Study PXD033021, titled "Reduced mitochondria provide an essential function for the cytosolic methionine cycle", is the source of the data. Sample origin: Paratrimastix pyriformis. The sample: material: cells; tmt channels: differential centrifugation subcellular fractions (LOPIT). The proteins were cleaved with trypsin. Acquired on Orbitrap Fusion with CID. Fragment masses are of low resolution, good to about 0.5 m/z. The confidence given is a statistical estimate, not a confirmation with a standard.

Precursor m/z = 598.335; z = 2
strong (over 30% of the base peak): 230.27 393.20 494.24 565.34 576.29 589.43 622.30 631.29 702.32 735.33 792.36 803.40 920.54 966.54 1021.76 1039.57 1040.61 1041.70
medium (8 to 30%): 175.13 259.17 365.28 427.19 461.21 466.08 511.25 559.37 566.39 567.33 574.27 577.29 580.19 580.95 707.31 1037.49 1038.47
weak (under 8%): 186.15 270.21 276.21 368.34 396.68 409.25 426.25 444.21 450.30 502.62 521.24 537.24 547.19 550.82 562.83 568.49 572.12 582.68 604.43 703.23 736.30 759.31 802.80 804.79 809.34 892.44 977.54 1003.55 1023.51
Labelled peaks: y1 175.13, y2 276.21, y4 461.21, y5 574.27, y6 631.29, y7 702.32, y8 803.40, b1 393.20, b2 494.24, b3 565.34, b4 622.30, b5 735.33, b6 792.36, b7 920.54, y2-NH3 259.17, y4-NH3 444.21, b3-H2O 547.19, b4-H2O 604.43, b8-H2O 1003.55, a1 365.28, a3 537.24, a7 892.44, p-H2O++ 589.43, b3 isotope 566.39, y7 isotope 703.23, b5 isotope 736.30
Match: [+229.1629]-YTAGLGQTR
Assignment confidence: 99%
Other candidates: nothing close
Modifications: a TMT 6/10/11-plex tag on the N-terminus; Formula: C49[13C]4H87N14[15N]O16; Calculated monoisotopic mass: 1194.6560 Da; Share of listed intensity explained: 52%; Bonds covered: 8 of 8; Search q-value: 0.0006; From protein: Hydroxymethylglutaryl-CoA synthase (PAPYR_616, A0ABQ8UVY4); Taxon: Paratrimastix pyriformis; Order not fixed by the main ion series: none